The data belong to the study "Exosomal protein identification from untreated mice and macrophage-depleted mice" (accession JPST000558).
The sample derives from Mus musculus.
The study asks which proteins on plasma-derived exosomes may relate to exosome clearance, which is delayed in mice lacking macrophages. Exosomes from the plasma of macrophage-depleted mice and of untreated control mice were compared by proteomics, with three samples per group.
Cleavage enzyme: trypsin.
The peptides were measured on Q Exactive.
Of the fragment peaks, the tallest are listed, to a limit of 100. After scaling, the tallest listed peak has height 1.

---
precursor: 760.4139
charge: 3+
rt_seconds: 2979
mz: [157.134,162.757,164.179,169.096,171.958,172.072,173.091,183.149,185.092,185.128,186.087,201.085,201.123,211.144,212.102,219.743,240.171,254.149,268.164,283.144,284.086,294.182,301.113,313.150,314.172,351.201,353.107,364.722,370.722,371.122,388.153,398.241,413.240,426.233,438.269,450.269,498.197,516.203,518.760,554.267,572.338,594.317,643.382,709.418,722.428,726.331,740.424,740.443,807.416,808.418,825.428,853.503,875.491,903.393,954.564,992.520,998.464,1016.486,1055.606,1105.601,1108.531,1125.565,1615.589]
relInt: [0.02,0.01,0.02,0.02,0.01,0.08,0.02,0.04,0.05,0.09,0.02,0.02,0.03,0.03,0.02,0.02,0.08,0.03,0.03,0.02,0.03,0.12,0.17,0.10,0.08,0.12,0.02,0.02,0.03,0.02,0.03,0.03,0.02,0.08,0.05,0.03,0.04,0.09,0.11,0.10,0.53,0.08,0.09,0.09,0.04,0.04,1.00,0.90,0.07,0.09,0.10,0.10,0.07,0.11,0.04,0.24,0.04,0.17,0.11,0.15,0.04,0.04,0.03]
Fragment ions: [(169.096, "PA internal"), (172.072, "b2"), (173.091, "TA internal"), (183.149, "PL-28 internal"), (201.123, "VT internal"), (211.144, "PL internal"), (284.086, "b3-17"), (301.113, "b3"), (313.150, "SQP internal"), (370.722, "y7^2"), (371.122, "b4-17"), (388.153, "b4"), (413.240, "TTIP internal"), (426.233, "SQPL internal"), (438.269, "QPLV internal"), (498.197, "b5-18"), (516.203, "b5"), (572.338, "y5"), (643.382, "y6"), (722.428, "y7-18"), (726.331, "b7"), (740.424, "y7"), (853.503, "y8"), (954.564, "y9"), (1055.606, "y10"), (1108.531, "b11-17"), (1125.565, "b11")]
Top hit: NGESQPLVQTAVTTIPAPTNLK, 99%
Mods: none
Chemical formula: C99H167N27O34
Intensity explained: 48%
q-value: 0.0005
Observed mass: 2278.220 Da
Residues whose order the peaks leave open: N1-G2, P6-L7, V8-A11, P18-K22